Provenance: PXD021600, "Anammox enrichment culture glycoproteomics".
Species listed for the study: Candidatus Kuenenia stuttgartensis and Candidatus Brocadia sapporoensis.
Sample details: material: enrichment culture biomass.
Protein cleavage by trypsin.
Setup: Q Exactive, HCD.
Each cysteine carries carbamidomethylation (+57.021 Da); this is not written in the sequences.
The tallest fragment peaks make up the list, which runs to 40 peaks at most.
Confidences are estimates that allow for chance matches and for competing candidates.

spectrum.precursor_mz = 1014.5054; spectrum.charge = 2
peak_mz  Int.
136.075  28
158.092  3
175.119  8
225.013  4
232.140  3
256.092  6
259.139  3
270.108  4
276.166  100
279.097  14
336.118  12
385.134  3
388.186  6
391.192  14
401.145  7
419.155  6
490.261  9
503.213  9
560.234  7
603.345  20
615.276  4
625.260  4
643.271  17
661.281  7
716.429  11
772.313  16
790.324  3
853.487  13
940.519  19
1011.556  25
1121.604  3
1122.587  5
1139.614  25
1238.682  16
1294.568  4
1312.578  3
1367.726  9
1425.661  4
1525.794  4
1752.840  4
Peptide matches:
* [Gln->pyro-Glu]-QIYDGTEVQASHILVDTR | confident, 99%
Mods: cyclisation to pyroglutamate on the N-terminus | Chemical formula: C88H138N24O31 | Precursor error: +0.1 ppm | Observed mass: 2026.996 Da | Stretches of unproven order: Q1-Y3
Fragment matches: {"y1+": 175.119, "y2+": 276.166, "y3+": 391.192, "y4+": 490.261, "y5+": 603.345, "y6+": 716.429, "y7+": 853.487, "y8+": 940.519, "y9+": 1011.556, "y10+": 1139.614, "y11+": 1238.682, "y12+": 1367.726, "y14+": 1525.794, "b3+": 388.186, "b4+": 503.213, "b5+": 560.234, "b6+": 661.281, "b7+": 790.324, "b12+": 1312.578, "b13+": 1425.661, "b16+": 1752.840, "y1-NH3+": 158.092, "y2-NH3+": 259.139, "y10-H2O+": 1121.604, "y10-NH3+": 1122.587, "b6-H2O+": 643.271, "b7-H2O+": 772.313, "b12-H2O+": 1294.568, "int. YD": 279.097, "int. YDG": 336.118, "immonium Y": 136.075}